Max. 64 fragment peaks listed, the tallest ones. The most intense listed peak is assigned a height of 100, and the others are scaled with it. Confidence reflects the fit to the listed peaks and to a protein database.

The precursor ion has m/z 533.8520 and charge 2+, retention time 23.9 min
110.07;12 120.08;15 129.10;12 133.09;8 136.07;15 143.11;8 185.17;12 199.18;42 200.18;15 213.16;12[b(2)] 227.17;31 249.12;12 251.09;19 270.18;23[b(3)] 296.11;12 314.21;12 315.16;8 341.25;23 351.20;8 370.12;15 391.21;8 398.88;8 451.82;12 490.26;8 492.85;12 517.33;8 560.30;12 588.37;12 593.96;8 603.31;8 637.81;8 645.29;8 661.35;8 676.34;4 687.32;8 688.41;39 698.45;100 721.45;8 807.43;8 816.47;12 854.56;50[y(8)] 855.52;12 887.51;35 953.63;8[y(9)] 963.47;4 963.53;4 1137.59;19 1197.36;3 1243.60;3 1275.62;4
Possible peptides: {"IVGVPVIITR": "very likely"}
Mods: none; Monoisotopic mass: 1065.6910 Da; Mass error: -1.5 ppm; Intensity explained: 12%; Bond coverage: 3 of 9; Residues whose order the peaks leave open: V4-R10

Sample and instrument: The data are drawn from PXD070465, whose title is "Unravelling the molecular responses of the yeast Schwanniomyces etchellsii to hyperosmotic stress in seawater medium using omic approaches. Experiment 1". Recorded for this sample: organism: Schwanniomyces etchellsii; strain: CECT 11406; material: yeast cells. Digestion: trypsin. Data acquired on TripleTOF 6600+.